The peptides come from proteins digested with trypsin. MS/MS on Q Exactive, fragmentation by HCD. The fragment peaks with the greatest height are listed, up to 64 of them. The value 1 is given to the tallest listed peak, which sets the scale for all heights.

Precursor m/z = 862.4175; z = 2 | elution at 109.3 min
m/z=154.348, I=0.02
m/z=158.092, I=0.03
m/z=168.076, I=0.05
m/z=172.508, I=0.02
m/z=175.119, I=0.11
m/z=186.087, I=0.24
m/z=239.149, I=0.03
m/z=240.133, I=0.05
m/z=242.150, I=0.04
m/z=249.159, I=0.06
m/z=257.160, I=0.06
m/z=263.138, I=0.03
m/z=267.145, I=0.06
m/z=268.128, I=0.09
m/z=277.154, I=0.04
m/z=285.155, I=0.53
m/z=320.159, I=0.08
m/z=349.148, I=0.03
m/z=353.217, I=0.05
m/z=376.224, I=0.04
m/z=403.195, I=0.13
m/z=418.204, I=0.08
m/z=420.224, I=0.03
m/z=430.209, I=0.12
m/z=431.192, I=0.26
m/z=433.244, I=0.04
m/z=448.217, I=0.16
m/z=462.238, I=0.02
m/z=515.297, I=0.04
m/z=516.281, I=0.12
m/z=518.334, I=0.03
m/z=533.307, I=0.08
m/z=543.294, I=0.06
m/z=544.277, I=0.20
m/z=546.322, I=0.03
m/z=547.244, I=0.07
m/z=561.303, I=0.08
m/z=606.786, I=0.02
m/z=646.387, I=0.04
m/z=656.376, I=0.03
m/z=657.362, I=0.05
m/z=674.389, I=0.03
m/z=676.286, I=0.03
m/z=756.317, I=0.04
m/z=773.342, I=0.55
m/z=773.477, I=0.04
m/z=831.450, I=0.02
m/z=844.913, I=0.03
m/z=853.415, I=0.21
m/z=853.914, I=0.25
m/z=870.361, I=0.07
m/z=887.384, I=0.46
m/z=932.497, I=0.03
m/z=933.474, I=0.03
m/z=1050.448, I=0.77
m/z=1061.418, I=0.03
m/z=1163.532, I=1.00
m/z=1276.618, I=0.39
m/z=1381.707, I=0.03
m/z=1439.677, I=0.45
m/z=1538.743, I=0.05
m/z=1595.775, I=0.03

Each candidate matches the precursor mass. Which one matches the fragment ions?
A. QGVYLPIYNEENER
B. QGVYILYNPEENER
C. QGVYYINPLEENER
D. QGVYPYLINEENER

B. How many b and y ions does each candidate match? 13 for A, 17 for B, 11 for C and 11 for D.

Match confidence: firm, 99%
Fragment assignments: 158.092 a2, 168.076 b2-H2O, 175.119 y1, 186.087 b2, 249.159 internal YI-CO, 257.160 a3, 263.138 internal VY, 267.145 b3-H2O, 268.128 b3-NH3, 277.154 internal YI, 285.155 b3, 320.159 internal GVY, 376.224 internal VYI, 418.204 y3, 420.224 a4, 430.209 b4-H2O, 431.192 b4-NH3, 433.244 internal GVYI, 448.217 b4, 533.307 a5, 543.294 b5-H2O, 544.277 b5-NH3, 547.244 y4, 561.303 b5, 656.376 b6-H2O, 657.362 b6-NH3, 674.389 b6, 676.286 y5, 756.317 y6-NH3, 773.342 y6, 853.415 precursor-H2O^2+, 853.914 precursor-H2O^2+ isotope, 870.361 y7-NH3, 887.384 y7, 933.474 b8-H2O, 1050.448 y8, 1163.532 y9, 1276.618 y10, 1439.677 y11, 1538.743 y12, 1595.775 y13